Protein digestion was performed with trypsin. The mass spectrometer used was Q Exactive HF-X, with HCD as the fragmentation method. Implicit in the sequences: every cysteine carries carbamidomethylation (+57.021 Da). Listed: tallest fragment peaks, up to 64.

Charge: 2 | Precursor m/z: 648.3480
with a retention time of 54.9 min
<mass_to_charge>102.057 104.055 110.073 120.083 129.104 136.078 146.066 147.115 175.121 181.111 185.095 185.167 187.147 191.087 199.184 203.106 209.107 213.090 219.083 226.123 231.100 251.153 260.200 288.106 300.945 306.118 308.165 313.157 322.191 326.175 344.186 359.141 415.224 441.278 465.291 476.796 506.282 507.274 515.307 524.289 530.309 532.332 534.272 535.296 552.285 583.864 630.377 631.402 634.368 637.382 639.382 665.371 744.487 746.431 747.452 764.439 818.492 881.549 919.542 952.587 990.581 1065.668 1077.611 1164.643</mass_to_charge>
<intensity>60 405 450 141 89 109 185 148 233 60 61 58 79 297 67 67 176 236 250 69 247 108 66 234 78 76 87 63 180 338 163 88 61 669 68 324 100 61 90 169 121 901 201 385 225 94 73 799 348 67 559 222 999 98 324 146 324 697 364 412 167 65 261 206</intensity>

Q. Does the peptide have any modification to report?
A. The answer is no.

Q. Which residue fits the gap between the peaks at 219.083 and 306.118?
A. They sit 87.035 apart, and that matches serine (S) (residue mass 87.032).

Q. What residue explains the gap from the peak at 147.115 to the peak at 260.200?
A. Gap 113.085: leucine or isoleucine (L/I), residue mass 113.084.

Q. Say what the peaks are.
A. {"104.055": "immonium M", "129.104": "y1-18", "147.115": "y1", "191.087": "a2", "219.083": "b2", "260.200": "y2", "288.106": "b3-18", "306.118": "b3", "359.141": "b4-18", "530.309": "y11-18^2", "535.296": "y5", "634.368": "y6", "747.452": "y7", "818.492": "y8", "919.542": "y9", "990.581": "y10", "1077.611": "y11", "1164.643": "y12"}

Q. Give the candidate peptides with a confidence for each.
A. MSSATALVGSMLK - 0.99
Probable second peptide in the scan: ETIAHLVPLFR (2+, m/z 648.39): y1 175.121, b2 231.100, y2 322.191, b3 344.186, b4 415.224, y4 532.332, b5 552.285, y5 631.402, b6 665.371, y6 744.487, b7 764.439, y7 881.549, y8 952.587, y9 1065.668